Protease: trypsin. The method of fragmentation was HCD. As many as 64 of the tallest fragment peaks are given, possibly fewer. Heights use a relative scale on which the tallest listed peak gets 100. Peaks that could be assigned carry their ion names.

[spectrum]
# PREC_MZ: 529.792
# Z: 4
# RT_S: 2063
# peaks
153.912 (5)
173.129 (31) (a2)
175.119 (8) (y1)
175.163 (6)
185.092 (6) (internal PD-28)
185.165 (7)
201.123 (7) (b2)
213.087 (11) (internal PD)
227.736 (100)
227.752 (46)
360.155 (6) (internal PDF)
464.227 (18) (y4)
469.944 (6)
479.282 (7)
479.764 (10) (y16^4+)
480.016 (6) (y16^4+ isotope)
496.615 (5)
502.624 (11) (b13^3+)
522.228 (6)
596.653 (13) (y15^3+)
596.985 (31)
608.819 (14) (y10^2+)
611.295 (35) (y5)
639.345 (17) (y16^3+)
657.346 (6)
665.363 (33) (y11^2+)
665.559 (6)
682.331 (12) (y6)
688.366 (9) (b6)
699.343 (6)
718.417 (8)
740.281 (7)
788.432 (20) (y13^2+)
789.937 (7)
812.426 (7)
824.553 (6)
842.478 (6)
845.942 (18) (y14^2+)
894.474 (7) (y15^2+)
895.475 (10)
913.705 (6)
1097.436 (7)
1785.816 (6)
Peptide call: SLKPDFVLIRQHAFSMAR, high, 99%
Mods: none; Elemental formula: C96H154N28O24S; Monoisotopic mass: 2115.1411 Da; Matched intensity: 49%; Bonds covered: 11 of 17; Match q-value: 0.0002; Measured neutral mass: 2115.139 Da